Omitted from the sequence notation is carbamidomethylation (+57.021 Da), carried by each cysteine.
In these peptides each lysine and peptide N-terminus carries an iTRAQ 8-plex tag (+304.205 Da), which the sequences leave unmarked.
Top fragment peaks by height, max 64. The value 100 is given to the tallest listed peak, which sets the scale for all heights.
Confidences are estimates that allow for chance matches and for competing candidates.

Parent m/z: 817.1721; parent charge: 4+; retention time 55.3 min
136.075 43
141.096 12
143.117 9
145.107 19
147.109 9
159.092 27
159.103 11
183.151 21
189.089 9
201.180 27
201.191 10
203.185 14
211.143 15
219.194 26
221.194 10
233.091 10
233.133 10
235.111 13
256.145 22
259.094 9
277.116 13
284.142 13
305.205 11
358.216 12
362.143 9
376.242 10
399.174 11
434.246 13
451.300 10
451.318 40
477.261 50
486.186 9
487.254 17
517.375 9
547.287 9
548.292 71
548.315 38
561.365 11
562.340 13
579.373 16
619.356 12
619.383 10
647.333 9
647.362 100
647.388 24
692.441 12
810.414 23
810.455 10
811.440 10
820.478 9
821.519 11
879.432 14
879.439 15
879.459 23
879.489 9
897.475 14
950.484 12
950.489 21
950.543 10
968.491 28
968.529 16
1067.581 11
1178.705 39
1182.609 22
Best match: GDAVYSAVDFSTGDDPWPIFELQK (prob. 90%)
Modifications: only the fixed ones; Molecular formula: C136[13C]14H221N33[15N]2O46; Calculated monoisotopic mass: 3264.6440 Da; Mass error: +4.7 ppm; Explained intensity: 54%; Stretches of unproven order: G1-D2, Y5-S6, F10-W17, P18-F20, E21-L22
Explained peaks:
m/z 451.318: y1
m/z 579.373: y2
m/z 821.519: y4
m/z 1178.705: y7
m/z 477.261: b2
m/z 548.292: b3
m/z 647.362: b4
m/z 897.475: b6
m/z 968.491: b7
m/z 1067.581: b8
m/z 1182.609: b9
m/z 561.365: y2-H2O
m/z 562.340: y2-NH3
m/z 950.543: y5-H2O
m/z 879.459: b6-H2O
m/z 950.489: b7-H2O
m/z 211.143: internal PI
m/z 256.145: internal PW-CO
m/z 277.116: internal FE
m/z 284.142: internal PW
m/z 487.254: internal PIFE
m/z 136.075: imm(Y)
m/z 159.092: imm(W)

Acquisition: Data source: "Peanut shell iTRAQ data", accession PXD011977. The sample was prepared from Arachis hypogaea. Experimental condition: run type: fraction series; material: shell; extract: high-pH reversed-phase peptide fraction; itraq channels: mixed treatment conditions. Peptides were produced with trypsin as the protease. Instrument used: TripleTOF 5600.